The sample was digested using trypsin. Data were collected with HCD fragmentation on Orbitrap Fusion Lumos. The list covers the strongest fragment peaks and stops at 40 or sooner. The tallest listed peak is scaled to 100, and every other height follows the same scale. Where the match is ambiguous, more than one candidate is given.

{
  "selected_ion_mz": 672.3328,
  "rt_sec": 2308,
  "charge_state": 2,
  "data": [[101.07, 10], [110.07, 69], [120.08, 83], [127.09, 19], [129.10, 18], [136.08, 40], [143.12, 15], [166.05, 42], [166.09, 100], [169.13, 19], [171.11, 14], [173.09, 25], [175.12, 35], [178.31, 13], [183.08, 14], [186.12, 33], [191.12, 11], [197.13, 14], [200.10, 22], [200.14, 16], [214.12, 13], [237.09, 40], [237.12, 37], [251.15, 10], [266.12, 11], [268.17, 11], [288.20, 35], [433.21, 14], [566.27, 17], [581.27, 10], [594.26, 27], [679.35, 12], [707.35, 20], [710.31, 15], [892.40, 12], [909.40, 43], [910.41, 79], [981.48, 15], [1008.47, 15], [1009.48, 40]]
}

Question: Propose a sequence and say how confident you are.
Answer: AQEAGHLSDVVAF
Assignment confidence: secure

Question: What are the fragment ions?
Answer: {"y1": 166.09, "y2": 237.12, "b2": 200.10, "b6": 594.26, "b7": 707.35, "b9": 909.40, "b10": 1008.47, "b2-NH3": 183.08, "a6": 566.27, "a7": 679.35, "internal AGH": 266.12, "immonium Q": 101.07, "immonium H": 110.07, "immonium F": 120.08}